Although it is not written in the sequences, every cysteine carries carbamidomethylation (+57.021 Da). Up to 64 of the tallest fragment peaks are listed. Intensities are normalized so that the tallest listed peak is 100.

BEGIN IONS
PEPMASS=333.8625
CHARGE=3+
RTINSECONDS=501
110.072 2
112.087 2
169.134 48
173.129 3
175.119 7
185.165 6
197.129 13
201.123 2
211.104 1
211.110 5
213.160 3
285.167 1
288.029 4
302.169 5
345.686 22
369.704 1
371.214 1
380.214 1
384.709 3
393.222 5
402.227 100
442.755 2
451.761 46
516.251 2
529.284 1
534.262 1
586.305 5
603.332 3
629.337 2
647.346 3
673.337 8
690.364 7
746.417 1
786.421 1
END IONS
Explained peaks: {"imm(R-NH3)": 112.09, "a2": 169.13, "int(LS-CO)": 173.13, "y1": 175.12, "int(VL-CO)": 185.17, "b2": 197.13, "int(LS)": 201.12, "int(VL)": 213.16, "y6 2+": 302.17, "y7 2+": 345.69, "y3-NH3": 371.21, "y8-H2O 2+": 393.22, "y8 2+": 402.23, "y9-H2O 2+": 442.76, "y9 2+": 451.76, "y5-NH3": 529.28, "y6-NH3": 586.31, "y6": 603.33, "y7-NH3": 673.34, "y7": 690.36, "y8-NH3": 786.42}
Assignment: PVLSGGTGRR
ID confidence: 99%
PTMs: none | Calculated monoisotopic mass: 998.5621 Da | Explained intensity: 91% | Backbone bonds with an ion: 5 of 9 | Species: Homo sapiens

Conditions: Taxonomy: Homo sapiens. Sample details: strain: U2OS; material: cells; extract: SUMO-modified peptides enriched; method: Q Exactive HF, fractionated; fraction: fraction 6. The protease used was trypsin. The data were collected using HCD fragmentation.